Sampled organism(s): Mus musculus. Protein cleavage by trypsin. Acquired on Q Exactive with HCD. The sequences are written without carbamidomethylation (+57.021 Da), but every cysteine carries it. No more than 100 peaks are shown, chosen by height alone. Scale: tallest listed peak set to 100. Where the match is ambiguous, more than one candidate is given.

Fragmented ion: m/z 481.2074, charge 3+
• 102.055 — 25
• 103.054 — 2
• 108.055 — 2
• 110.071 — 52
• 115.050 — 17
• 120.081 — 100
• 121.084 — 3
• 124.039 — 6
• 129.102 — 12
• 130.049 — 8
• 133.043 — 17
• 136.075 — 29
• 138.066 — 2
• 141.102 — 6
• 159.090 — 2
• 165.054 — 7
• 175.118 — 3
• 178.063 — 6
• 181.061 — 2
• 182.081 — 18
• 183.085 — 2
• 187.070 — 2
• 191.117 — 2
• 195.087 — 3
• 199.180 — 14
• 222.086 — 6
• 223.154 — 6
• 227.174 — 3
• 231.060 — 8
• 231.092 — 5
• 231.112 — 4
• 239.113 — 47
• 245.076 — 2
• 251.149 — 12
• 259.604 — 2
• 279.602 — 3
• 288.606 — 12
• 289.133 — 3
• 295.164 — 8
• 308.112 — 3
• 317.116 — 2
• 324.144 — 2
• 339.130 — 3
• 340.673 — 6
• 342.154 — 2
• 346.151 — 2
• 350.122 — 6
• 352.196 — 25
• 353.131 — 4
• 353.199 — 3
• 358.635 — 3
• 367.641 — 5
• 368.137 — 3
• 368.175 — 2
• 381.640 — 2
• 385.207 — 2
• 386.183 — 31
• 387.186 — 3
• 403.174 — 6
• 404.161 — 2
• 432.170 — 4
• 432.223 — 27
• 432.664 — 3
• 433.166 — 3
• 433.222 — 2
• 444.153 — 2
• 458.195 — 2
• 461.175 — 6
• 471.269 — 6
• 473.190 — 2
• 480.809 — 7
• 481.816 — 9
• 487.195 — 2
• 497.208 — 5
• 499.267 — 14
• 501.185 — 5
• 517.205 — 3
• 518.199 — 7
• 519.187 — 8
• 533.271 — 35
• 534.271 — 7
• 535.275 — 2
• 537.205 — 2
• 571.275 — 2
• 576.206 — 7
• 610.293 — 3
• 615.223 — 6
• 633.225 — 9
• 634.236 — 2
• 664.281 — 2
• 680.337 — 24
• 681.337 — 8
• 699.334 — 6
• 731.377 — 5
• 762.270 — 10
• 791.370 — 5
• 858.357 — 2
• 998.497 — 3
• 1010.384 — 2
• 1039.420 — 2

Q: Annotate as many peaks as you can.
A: 182.081 y1+ +Y | 295.164 y2+ +L | 432.223 y3+ +H | 533.271 y4+ +T | 680.337 y5+ +F | 340.673 y5++ | 403.174 b2+ +CK(+114.04) | 518.199 b3+ +D | 259.604 b3++ | 633.225 b4+ +D | 317.116 b4++ | 762.270 b5+ +E | 381.640 b5++ | 1010.384 b7+ +FT | 791.370 y6-H2O+ | 615.223 b4-H2O+ | 308.112 b4-H2O++ | 133.043 a1+ | 223.154 internal HL-CO | 231.060 internal DD | 239.113 internal TH | 245.076 internal DE | 251.149 internal HL | 352.196 internal THL | 386.183 internal FTH | 499.267 internal FTHL | 102.055 E immonium | 110.071 H immonium | 120.081 F immonium | 136.075 Y immonium | 121.084 F immonium 13C | 183.085 y1+ 13C | 353.199 internal THL 13C | 387.186 internal FTH 13C | 433.222 y3+ 13C | 534.271 y4+ 13C | 535.275 y4+ 13C2 | 681.337 y5+ 13C

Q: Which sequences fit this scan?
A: CK(+114.04)DDEFTHLY
Est. probability: 99%
Close rivals: none

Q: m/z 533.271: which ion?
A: The peak at m/z 533.271 is y4+: the last 4 residues (THLY), charge 1+.

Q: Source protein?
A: Calreticulin (Calr, P14211), residues 163 to 172.

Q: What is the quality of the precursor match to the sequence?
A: Compared with the calculated m/z (481.2066), the error amounts to +1.7 ppm.

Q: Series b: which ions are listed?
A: b2, b3, b4, b5 and b7.